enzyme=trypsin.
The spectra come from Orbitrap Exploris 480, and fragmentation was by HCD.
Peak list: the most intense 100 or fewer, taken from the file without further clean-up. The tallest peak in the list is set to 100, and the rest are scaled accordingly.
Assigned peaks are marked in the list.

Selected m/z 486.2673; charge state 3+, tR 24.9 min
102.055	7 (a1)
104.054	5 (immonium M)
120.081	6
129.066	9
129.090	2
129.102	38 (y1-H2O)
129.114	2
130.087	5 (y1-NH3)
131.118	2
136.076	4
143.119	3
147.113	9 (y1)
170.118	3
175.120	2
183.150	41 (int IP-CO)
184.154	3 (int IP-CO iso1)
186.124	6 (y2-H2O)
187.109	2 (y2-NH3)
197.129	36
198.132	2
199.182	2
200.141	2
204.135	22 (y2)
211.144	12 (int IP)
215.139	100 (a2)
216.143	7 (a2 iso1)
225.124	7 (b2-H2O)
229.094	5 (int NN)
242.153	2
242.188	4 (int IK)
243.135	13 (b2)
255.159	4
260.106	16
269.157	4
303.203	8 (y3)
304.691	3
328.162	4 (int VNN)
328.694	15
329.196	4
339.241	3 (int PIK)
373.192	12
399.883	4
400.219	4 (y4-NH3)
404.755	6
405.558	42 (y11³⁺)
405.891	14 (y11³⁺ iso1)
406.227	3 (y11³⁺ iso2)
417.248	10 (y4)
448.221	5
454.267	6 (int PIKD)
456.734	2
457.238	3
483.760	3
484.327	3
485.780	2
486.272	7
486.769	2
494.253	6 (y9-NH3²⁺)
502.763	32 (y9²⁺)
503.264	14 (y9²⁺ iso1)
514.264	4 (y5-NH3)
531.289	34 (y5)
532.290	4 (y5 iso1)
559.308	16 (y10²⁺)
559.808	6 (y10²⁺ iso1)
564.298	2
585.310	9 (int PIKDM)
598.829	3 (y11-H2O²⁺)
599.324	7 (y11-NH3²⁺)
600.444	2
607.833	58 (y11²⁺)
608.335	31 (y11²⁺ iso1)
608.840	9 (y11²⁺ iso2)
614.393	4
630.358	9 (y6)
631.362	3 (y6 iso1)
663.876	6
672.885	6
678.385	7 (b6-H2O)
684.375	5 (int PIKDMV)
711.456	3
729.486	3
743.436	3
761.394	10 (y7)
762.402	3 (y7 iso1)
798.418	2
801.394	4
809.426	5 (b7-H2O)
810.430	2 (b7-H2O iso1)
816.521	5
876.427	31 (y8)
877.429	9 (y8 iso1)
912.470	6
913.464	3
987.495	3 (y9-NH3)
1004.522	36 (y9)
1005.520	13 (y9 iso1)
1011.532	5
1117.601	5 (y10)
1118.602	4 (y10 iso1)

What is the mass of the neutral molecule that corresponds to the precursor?
Computed: 1455.780 Da. Method: (m/z − 1.00728) × 3.

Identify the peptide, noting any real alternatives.
EIPIKDMVNNVGK - very high